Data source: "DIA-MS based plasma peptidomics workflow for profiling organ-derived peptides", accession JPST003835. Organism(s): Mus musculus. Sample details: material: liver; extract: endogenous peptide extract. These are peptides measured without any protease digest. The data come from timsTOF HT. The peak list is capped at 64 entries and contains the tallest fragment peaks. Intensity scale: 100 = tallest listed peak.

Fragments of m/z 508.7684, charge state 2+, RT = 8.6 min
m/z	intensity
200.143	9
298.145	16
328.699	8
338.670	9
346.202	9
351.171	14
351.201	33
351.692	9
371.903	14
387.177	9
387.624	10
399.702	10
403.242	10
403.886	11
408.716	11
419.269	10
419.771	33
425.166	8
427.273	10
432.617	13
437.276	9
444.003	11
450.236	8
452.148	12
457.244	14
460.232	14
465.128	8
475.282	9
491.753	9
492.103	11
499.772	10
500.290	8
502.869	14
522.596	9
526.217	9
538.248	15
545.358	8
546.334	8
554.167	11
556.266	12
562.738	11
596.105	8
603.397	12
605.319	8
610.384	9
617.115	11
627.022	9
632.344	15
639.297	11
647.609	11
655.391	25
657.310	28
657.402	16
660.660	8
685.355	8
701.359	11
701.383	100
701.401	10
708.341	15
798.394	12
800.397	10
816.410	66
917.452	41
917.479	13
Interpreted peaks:
m/z 701.383: y6
m/z 816.410: y7
m/z 917.452: y8
m/z 351.201: y6++
m/z 298.145: b3-H2O
m/z 798.394: y7-H2O
m/z 408.716: y7++
m/z 399.702: y7-H2O++
m/z 475.282: y4
Rank 1: VTDPETIKN (near certain, 98%)
Elemental formula: C43H73N11O17; Monoisotopic mass: 1015.5186 Da; Precursor mass error: +3.6 ppm; Backbone bonds with an ion: 4 of 8; Taxon: Mus musculus; Observed mass: 1015.522 Da